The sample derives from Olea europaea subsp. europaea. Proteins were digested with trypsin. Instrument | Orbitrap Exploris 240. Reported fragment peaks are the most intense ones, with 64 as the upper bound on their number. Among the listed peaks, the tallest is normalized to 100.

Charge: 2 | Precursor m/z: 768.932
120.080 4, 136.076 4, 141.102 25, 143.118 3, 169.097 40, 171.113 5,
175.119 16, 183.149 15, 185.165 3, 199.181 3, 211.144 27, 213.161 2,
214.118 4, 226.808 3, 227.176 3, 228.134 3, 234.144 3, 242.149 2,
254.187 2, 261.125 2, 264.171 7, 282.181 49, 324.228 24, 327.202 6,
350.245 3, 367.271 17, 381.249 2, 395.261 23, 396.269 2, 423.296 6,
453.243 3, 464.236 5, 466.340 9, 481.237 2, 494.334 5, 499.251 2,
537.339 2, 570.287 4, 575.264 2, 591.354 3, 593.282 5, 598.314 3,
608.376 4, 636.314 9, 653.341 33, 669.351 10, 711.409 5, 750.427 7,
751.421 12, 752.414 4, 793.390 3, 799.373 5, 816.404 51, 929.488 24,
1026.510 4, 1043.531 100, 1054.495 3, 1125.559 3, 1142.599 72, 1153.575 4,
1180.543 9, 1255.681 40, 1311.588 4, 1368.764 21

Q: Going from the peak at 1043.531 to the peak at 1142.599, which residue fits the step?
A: The gap equals 99.068 and corresponds to valine (V), which has a residue mass of 99.068.

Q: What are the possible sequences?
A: APLLVNIYPYFAR [99%]

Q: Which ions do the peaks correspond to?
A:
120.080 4 imm(F), 136.076 4 imm(Y), 141.102 25 a(2), 143.118 3 unknown, 169.097 40 b(2), 171.113 5 unknown,
175.119 16 y(1), 183.149 15 int. PL-CO, 185.165 3 int. LV-CO, 199.181 3 int. LL-CO, 211.144 27 int. PL, 213.161 2 int. LV,
214.118 4 int. VN, 226.808 3 unknown, 227.176 3 int. LL, 228.134 3 int. NI, 234.144 3 unknown, 242.149 2 unknown,
254.187 2 a(3), 261.125 2 int. YP, 264.171 7 b(3)-H2O, 282.181 49 b(3), 324.228 24 int. PLL, 327.202 6 int. LVN,
350.245 3 unknown, 367.271 17 a(4), 381.249 2 unknown, 395.261 23 b(4), 396.269 2 unknown, 423.296 6 int. PLLV,
453.243 3 unknown, 464.236 5 unknown, 466.340 9 a(5), 481.237 2 unknown, 494.334 5 b(5), 499.251 2 unknown,
537.339 2 int. PLLVN, 570.287 4 unknown, 575.264 2 unknown, 591.354 3 b(6)-NH3, 593.282 5 unknown, 598.314 3 unknown,
608.376 4 b(6), 636.314 9 y(5)-NH3, 653.341 33 y(5), 669.351 10 unknown, 711.409 5 unknown, 750.427 7 unknown,
751.421 12 unknown, 752.414 4 unknown, 793.390 3 unknown, 799.373 5 y(6)-NH3, 816.404 51 y(6), 929.488 24 y(7),
1026.510 4 y(8)-NH3, 1043.531 100 y(8), 1054.495 3 unknown, 1125.559 3 unknown, 1142.599 72 y(9), 1153.575 4 unknown,
1180.543 9 unknown, 1255.681 40 y(10), 1311.588 4 unknown, 1368.764 21 y(11)

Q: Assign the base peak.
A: mz=1043.531; ion=y(8); description=the last 8 residues (NIYPYFAR), charge 1+

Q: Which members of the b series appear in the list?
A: b2, b3, b4, b5 and b6.